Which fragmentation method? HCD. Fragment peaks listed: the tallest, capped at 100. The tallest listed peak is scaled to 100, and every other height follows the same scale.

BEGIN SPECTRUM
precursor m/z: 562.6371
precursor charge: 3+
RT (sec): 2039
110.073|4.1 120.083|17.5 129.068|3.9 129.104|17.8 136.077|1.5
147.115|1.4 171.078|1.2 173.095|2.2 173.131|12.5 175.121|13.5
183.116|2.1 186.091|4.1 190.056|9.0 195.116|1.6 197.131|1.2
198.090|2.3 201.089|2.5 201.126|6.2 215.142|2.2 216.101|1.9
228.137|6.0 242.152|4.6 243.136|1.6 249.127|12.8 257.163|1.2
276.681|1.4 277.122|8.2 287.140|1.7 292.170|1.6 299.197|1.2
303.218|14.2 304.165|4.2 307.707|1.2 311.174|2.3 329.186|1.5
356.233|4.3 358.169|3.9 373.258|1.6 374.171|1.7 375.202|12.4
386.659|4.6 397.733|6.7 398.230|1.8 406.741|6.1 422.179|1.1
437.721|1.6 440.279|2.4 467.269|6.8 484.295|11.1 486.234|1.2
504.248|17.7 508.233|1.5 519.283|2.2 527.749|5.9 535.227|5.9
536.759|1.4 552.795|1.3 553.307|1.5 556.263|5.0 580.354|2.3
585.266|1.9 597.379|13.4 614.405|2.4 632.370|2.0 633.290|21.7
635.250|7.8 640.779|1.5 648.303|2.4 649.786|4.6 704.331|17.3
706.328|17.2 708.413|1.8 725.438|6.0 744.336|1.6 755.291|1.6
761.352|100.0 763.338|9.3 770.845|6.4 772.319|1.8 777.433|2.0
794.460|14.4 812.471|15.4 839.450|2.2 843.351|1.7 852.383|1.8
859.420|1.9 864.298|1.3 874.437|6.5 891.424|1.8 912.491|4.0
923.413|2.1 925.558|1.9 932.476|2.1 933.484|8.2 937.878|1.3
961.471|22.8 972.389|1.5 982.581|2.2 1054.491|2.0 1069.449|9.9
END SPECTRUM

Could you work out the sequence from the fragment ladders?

In neutral form, the 3+ precursor at m/z 562.6371 has a mass of 1684.889 Da.

For the y series, read from the C-terminus and start from water plus a proton (19.018):
y1 175.121: +156.103 = R
y2 304.165: +129.044 = E
y3 375.202: +71.037 = A
y4 504.248: +129.046 = E
y5 633.290: +129.042 = E
y6 704.331: +71.041 = A
y7 761.352: +57.021 = G
y8 874.437: +113.085 = L/I
y9 961.471: +87.034 = S
Subtract the last y ion from the whole peptide (MH+): 724.43 = a gap (residues unknown)

b ions, from the N-terminus, starting at a proton (1.007):
b2 257.163: +256.156 = perhaps K + Q (order unknown)
b3 356.233: +99.070 = V
b4 484.295: +128.062 = Q
b5 597.379: +113.084 = L/I
b6 725.438: +128.059 = Q
b7 812.471: +87.033 = S
b8 925.558: +113.087 = L/I
b9 982.581: +57.023 = G

Partial sequence: {256.156}VQLQSLGAEEAER. Read L as L or I.

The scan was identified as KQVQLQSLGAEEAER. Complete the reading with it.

KQ accounts for the 256.156 gap (calc. 256.154).
Peptide mass: 1684.874 Da (calculated).

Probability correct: 0.99
Peak annotations:
120.08 → b_2-H2O(2+)
129.07 → int GA
173.10 → int AE-CO
173.13 → int SL-CO
175.12 → y_1
183.12 → int SL-H2O
198.09 → int QS-H2O
201.09 → int AE
201.13 → int SL
216.10 → int QS
228.14 → int QV
242.15 → int QL
257.16 → b_2
287.14 → y_2-NH3
299.20 → b_5(2+)
304.17 → y_2
311.17 → int LQS-H2O
329.19 → int LQS
356.23 → b_3
375.20 → y_3
397.73 → b_7-H2O(2+)
398.23 → b_7-NH3(2+)
406.74 → b_7(2+)
437.72 → y_8(2+)
467.27 → b_4-NH3
484.30 → b_4
486.23 → y_4-H2O
504.25 → y_4
536.76 → y_10-NH3(2+)
580.35 → b_5-NH3
597.38 → b_5
633.29 → y_5
704.33 → y_6
708.41 → b_6-NH3
725.44 → b_6
761.35 → y_7
794.46 → b_7-H2O
812.47 → b_7
874.44 → y_8
925.56 → b_8
961.47 → y_9
982.58 → b_9